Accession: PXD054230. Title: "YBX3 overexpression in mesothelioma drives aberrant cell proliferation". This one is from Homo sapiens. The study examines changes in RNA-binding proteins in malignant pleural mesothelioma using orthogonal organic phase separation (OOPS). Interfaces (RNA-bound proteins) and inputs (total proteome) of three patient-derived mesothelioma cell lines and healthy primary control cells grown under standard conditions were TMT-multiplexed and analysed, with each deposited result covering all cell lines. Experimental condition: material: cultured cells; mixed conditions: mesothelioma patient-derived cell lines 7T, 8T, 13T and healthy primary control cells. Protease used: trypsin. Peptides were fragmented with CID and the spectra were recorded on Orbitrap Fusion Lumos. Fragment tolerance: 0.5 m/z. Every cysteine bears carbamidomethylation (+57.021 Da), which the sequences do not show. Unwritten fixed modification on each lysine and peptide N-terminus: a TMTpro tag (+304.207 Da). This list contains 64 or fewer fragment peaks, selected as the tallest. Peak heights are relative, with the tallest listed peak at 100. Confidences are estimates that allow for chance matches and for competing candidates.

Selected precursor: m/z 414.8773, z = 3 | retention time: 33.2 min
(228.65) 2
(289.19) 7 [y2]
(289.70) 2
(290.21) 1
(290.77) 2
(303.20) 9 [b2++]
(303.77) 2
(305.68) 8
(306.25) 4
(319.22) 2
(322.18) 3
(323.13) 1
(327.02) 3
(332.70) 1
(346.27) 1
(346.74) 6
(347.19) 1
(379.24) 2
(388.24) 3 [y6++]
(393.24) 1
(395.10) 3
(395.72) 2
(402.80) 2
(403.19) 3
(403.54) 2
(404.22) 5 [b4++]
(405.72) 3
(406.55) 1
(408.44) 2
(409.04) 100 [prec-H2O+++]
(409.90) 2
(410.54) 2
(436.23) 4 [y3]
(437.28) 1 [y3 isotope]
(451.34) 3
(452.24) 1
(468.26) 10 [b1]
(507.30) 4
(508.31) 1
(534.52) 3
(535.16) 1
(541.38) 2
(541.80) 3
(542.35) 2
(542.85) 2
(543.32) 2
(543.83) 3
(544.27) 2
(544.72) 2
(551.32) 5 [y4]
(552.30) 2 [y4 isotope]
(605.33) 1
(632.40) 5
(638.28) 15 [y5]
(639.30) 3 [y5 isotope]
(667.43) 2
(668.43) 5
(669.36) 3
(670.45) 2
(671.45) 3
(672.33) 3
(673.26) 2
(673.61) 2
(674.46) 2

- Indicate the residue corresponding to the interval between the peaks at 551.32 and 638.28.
  The observed gap, 86.96, agrees with the residue mass of serine (S), 87.03.

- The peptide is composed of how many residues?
  Its length is 7 residues.

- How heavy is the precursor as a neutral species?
  The m/z less the proton mass (1.00728), all multiplied by 3, is 1241.610 Da.

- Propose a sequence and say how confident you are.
  YHSDFNR
Estimated probability: 98%